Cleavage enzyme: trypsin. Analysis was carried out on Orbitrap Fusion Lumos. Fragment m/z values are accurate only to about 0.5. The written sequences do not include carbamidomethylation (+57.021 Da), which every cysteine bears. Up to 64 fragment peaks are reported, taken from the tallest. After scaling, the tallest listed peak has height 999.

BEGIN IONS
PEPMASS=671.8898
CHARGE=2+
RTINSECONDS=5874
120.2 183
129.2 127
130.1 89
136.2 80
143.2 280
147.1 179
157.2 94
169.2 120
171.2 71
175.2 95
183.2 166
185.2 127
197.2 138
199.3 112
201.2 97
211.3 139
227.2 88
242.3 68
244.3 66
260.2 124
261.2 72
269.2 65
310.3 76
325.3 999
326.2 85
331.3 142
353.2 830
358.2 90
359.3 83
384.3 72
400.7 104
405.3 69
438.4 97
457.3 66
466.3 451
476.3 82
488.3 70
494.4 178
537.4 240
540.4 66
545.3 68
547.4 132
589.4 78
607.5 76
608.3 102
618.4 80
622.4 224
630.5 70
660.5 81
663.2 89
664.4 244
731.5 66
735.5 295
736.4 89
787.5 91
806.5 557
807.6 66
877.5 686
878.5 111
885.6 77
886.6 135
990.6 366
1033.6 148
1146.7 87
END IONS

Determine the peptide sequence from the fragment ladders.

Neutral mass 1341.765 Da (precursor m/z 671.8898, 2+).

For the y series, read from the C-terminus and start from water plus a proton (19.018):
y1 147.1: +128.1 = K/Q
y2 260.2: +113.1 = L/I
y3 331.3: +71.1 = A
y4 494.4: +163.1 = Y
y5 607.5: +113.1 = L/I
y6 664.4: +56.9 = G
y7 735.5: +71.1 = A
y8 806.5: +71.0 = A
y9 877.5: +71.0 = A
y10 990.6: +113.1 = L/I
Beyond the last y ion, up to the whole peptide (MH+): 352.2 = a gap that this step does not resolve

b ladder (N-terminus first), start = proton (1.007):
b? 183.2: +182.2 = a gap that this step does not resolve
b? 353.2: +170.0 = maybe A + V, or G + L/I; order not shown
b? 466.3: +113.1 = L/I
b? 537.4: +71.1 = A
b? 608.3: +70.9 = A
b? 736.4: +128.1 = maybe K/Q, or A + G; order not shown

Combined: <182.2><170.0>LAAAGLYAL(K/Q). These steps give only the mass of each gap. L = Leu or Ile.

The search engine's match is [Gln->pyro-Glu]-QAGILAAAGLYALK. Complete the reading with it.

182.2: [Gln->pyro-Glu]-QA, 182.069 by calculation
170.0: GI, 170.106 by calculation
Whole peptide: calculated 1341.766 Da, measured 1341.765.

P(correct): 99%
Annotation: 325.3: a4, 353.2: b4, 877.5: y9, 806.5: y8, 466.3: b5, 990.6: y10, 735.5: y7, 664.4: y6, 537.4: b6, 147.1: y1, 494.4: y4, 183.2: b2, 331.3: y3, 129.2: y1-H2O, 260.2: y2, 878.5: y9 isotope, 608.3: b7, 438.4: a5, 736.4: b9, 663.2: p-H2O++, 476.3: y4-H2O, 136.2: imm. Y, 589.4: y5-H2O, 607.5: y5, 242.3: y2-H2O, 807.6: y8 isotope